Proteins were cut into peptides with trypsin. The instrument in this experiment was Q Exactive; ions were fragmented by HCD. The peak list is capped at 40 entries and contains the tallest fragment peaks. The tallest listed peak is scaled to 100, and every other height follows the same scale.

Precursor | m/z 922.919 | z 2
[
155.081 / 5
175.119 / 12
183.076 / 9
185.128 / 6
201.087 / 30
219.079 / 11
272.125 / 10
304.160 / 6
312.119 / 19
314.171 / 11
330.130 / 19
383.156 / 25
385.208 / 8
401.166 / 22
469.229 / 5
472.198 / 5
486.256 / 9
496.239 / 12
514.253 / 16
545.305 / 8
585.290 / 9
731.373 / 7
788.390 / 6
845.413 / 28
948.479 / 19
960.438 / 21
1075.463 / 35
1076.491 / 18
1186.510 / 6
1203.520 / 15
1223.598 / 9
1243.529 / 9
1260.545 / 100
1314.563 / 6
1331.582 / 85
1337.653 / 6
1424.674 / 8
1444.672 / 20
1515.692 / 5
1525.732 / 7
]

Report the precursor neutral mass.
The value is 1843.823 Da, the product of (m/z − 1.00728) and 2.

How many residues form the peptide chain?
The peptide has 18 residues.

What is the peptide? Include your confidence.
EAEALAGQDDGGGEQLER (prob. 99%)

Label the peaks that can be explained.
175.12: y1
183.08: b2-H2O
185.13: AL internal
201.09: b2
272.13: AEA internal
304.16: y2
312.12: b3-H2O
314.17: EAL internal
330.13: b3
383.16: b4-H2O
385.21: AEAL internal
401.17: b4
486.26: a5
496.24: b5-H2O
514.25: b5
545.31: y4
585.29: b6
731.37: y6
788.39: y7
845.41: y8
960.44: y9
1075.46: y10
1186.51: y11-NH3
1203.52: y11
1243.53: y12-NH3
1260.55: y12
1314.56: y13-NH3
1331.58: y13
1444.67: y14
1515.69: y15

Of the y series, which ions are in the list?
y1, y2, y4, y6, y7, y8, y9, y10, y11, y12, y13, y14 and y15.

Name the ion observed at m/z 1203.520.
The m/z 1203.520 peak is y11, meaning the last 11 residues (QDDGGGEQLER), charge 1+.